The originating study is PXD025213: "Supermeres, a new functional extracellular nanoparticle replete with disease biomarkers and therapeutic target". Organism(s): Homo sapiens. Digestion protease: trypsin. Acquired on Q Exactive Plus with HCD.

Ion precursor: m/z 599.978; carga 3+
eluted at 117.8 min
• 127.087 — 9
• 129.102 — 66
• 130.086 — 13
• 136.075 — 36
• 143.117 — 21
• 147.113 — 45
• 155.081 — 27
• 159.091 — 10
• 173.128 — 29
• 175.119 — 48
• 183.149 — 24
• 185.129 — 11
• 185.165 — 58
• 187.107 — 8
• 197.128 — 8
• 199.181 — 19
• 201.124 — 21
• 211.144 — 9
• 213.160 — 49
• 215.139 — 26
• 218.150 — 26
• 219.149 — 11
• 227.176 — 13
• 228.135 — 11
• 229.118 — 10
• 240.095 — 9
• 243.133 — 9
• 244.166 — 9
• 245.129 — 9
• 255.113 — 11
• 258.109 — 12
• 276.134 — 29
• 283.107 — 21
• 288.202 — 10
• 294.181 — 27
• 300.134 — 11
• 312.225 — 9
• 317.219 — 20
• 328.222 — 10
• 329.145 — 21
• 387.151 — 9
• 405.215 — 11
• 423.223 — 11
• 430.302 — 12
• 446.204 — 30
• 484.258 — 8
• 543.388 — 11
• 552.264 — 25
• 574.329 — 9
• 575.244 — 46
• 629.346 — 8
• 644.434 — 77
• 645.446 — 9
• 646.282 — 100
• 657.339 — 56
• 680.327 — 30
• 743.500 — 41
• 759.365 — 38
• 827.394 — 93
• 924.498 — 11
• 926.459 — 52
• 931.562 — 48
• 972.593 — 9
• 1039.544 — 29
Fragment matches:
ion	m/z
y1-H2O	129.102
y1-NH3	130.086
y1	147.113
y2	294.181
b2-H2O	300.134
int QEA	329.145
int QEE	387.151
y3-H2O	405.215
y3	423.223
b3	446.204
y4	552.264
b4	575.244
b5	646.282
y5	680.327
b6	759.365
y6	827.394
y7	926.459
y8	1039.544
Call: (ac)-QFQEAIIVFQEEFK
ID confidence: fairly high, 90%
Alternative assignments: n/a
Calculated monoisotopic mass: 1796.8985 Da | Explained intensity: 41% | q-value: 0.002 | Protein: Tetraspanin-8 (TSPAN8, P19075) | Protein positions: 137-150 | Taxon: Homo sapiens | Precursor neutral mass: 1796.912 Da